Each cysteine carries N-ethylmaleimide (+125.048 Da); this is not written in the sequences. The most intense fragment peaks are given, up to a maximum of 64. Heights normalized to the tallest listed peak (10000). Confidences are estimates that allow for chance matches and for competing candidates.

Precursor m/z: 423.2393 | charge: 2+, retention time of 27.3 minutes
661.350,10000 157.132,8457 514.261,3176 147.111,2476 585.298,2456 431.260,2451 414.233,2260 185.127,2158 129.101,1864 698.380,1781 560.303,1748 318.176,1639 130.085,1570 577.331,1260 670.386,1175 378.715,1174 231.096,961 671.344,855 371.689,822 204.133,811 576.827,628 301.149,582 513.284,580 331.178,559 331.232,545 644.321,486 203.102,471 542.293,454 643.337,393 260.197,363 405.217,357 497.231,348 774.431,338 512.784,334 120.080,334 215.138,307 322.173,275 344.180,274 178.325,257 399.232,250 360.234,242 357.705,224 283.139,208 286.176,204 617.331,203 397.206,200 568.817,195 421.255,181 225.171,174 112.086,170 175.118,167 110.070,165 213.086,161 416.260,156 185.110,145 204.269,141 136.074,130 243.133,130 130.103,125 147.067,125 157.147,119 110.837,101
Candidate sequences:
* ALTELNGK | very high, 99%
Mods: none
Monoisotopic mass: 844.4654 Da
Intensity explained: 70%
Cleavages seen: 7 of 7
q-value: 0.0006
Fragment ions: y_1 147.111; y_2 204.133; y_3 318.176; y_4 431.260; y_5 560.303; y_6 661.350; y_6 2+ 331.178; y_7 774.431; b_2 185.127; b_3 286.176; y_1-H2O 129.101; y_1-NH3 130.085; y_3-NH3 301.149; y_5-H2O 542.293; y_6-H2O 643.337; y_6-NH3 644.321; y_6-H2O 2+ 322.173; y_7-H2O 2+ 378.715; b_4-H2O 397.206; a_2 157.132; precursor-H2O 2+ 414.233; internal-TE-CO 203.102; internal-TE-H2O 213.086; internal-LT 215.138; internal-TE 231.096; internal-EL 243.133; internal-LTE 344.180; y_1-H2O 13C 130.103

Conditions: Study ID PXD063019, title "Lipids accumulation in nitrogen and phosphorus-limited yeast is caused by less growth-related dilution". The study's record names Yarrowia lipolytica and Rhodotorula toruloides. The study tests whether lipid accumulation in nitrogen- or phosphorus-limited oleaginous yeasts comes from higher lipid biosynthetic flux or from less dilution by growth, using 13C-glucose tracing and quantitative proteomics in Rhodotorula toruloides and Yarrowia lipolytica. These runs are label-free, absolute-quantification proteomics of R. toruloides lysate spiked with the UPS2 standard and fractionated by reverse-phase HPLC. Digestion enzyme: trypsin. Fragmentation used: HCD.